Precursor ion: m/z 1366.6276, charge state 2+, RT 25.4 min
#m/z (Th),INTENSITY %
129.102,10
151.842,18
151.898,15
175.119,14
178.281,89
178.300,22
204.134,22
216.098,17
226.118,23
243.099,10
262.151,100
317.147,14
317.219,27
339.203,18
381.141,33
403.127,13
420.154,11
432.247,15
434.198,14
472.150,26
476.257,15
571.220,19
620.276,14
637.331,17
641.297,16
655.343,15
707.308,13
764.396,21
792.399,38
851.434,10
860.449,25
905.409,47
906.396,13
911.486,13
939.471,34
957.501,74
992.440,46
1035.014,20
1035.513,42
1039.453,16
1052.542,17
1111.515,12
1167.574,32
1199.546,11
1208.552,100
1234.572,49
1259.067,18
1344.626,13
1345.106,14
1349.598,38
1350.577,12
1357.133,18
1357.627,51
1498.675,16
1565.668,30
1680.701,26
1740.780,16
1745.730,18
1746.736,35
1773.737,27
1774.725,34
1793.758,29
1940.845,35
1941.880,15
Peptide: SQTPQLHFLDTDDEISPTSWGDSR
Confidence: almost certain, 99%
Competing matches: n/a
Mods: none
Elemental formula: C117H174N32O44
Calculated mass: 2731.2362 Da
Mass error: +1.6 ppm
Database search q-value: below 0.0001
Protein match: Telomerase-binding protein EST1A (Smg6, P61406)
Species: Mus musculus
Order not shown by the fragments: S1-Q2, P4-L6, T11-D12, E14-I15, P17-T18, G21-D22
Explained peaks:
175.119,y1
262.151,y2
434.198,y4
620.276,y5
707.308,y6
905.409,y8
992.440,y9
1234.572,y11
1349.598,y12
1565.668,y14
1680.701,y15
1793.758,y16
1940.845,y17
1039.453,y18^2
1208.552,y21^2
1259.067,y22^2
216.098,b2
317.147,b3
655.343,b6
792.399,b7
939.471,b8
1052.542,b9
1167.574,b10
1498.675,b13
1199.546,y21-H2O^2
637.331,b6-H2O
1035.513,b9-NH3
1357.627,precursor-H2O^2
226.118,internal-PQ
339.203,internal-PQL
476.257,internal-PQLH

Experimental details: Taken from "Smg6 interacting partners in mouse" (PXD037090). Species: Mus musculus. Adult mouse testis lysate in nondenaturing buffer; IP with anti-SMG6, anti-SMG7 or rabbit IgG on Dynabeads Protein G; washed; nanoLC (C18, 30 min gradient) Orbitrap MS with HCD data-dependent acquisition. Conditions of this sample: material: chromatoid body from testis; genotype: control (Smg6 floxed, Ngn3-Cre negative); extract: DDX4 immunoprecipitation (chromatoid body isolation). The peptides come from proteins digested with trypsin. Instrument: LTQ Orbitrap Elite; fragmentation: HCD.